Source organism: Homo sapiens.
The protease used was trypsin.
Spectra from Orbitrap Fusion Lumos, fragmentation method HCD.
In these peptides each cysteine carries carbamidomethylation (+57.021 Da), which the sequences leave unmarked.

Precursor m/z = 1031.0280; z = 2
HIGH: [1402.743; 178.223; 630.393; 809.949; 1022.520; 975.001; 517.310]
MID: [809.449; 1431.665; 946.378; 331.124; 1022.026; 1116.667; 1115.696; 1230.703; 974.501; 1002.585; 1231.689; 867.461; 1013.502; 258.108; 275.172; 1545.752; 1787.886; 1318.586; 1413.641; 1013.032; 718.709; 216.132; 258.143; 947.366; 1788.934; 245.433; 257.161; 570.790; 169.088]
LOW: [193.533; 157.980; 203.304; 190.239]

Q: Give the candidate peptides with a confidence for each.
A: (ac)-ASGADSKGDDLSTAILK(gg)QK (0.99)

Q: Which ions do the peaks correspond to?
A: 1402.743: y12, 630.393: y4, 809.949: y14++ M+1, 1022.520: parent-NH3++, 975.001: y18++ M+1, 517.310: y3, 809.449: y14++, 1431.665: b15, 946.378: b10, 331.124: int(SGAD), 1022.026: parent-H2O++, 1115.696: y9, 1230.703: y10, 974.501: y18++, 1002.585: y8, 258.108: b3, 275.172: y2, 1318.586: b14, 1413.641: b15-H2O, 258.143: y2-NH3, 257.161: y2-H2O

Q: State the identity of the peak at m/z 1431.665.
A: The identity of the m/z 1431.665 peak is b15: the first 15 residues (ASGADSKGDDLSTAI), charge 1+.

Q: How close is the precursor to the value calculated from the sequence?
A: Calculation gives m/z 1031.0266, hence an error of +1.4 ppm.

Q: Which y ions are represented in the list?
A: y2, y3, y4, y8, y9, y10, y12, y14 and y18.